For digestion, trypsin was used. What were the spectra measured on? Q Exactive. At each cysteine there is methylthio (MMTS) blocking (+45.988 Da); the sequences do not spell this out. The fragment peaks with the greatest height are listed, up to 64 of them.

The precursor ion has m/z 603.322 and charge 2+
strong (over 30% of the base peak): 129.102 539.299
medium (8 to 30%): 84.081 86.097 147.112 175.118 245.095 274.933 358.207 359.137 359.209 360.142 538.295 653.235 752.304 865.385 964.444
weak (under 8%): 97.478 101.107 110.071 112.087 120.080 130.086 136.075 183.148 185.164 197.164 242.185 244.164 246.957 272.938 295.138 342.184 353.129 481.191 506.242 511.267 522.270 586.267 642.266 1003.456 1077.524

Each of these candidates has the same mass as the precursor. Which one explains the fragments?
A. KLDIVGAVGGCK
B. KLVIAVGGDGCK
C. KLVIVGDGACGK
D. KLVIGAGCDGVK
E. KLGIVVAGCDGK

C = KLVIVGDGACGK.

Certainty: almost certain, 99%
Peaks accounted for: 147.112: y1, 353.129: y3, 481.191: y5, 653.235: y7, 752.304: y8, 865.385: y9, 964.444: y10, 1077.524: y11, 242.185: b2, 129.102: y1-H2O, 130.086: y1-NH3, 101.107: a1, 84.081: Imm-K-NH3, 86.097: Imm-L/I